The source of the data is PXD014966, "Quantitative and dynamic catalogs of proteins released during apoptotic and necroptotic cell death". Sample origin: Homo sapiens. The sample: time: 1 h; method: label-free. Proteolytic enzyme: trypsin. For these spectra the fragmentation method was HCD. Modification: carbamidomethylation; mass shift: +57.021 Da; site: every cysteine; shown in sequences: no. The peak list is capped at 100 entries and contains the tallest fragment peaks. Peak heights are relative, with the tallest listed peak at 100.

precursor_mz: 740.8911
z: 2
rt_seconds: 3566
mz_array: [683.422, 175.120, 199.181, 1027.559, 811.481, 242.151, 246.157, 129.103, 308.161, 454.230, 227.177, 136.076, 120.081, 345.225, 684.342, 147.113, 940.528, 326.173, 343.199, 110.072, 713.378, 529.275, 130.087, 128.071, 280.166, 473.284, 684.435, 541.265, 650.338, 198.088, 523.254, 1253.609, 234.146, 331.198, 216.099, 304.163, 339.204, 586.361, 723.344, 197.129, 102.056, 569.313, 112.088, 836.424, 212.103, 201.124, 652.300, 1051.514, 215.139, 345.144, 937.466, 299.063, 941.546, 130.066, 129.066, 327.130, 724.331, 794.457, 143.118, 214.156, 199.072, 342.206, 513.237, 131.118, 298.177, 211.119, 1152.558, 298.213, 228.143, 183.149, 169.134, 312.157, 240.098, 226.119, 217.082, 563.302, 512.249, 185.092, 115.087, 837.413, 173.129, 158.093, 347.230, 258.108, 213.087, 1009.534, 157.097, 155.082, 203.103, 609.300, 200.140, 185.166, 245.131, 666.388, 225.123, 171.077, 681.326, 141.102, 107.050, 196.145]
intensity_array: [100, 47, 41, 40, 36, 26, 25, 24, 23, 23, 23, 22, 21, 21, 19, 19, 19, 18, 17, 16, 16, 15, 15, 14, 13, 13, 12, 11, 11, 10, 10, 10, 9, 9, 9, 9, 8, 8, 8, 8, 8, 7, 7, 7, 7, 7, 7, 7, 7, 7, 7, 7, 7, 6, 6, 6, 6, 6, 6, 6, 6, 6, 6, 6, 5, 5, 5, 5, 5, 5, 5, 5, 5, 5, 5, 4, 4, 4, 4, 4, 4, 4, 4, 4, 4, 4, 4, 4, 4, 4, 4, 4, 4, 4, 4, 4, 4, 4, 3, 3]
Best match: (-17.03)-QTLQSEQPLQVAR
P(correct): 0.99
PTMs: cyclisation to pyroglutamate on the N-terminus
Elemental formula: C63H105N19O22
Precursor mass error: -0.3 ppm
Explained intensity: 45%
Bonds covered: 11 of 12
From protein: 26S proteasome regulatory subunit 7 (PSMC2, P35998)
Order not shown by the fragments: Q1-T2
Fragment ions: [(102.06, "E immonium"), (112.09, "R-NH3 immonium"), (158.09, "y1-NH3"), (175.12, "y1"), (185.09, "a2"), (213.09, "b2"), (246.16, "y2"), (298.18, "a3"), (308.16, "b3-H2O"), (326.17, "b3"), (327.13, "int QSE-H2O"), (339.20, "int QPL"), (343.20, "int TLQ"), (345.14, "int QSE"), (345.23, "y3"), (454.23, "b4"), (473.28, "y4"), (523.25, "b5-H2O"), (541.27, "b5"), (569.31, "y10-H2O 2+"), (586.36, "y5"), (652.30, "b6-H2O"), (666.39, "y6-NH3"), (683.42, "y6"), (794.46, "y7-NH3"), (811.48, "y7"), (940.53, "y8"), (1009.53, "y9-H2O"), (1027.56, "y9")]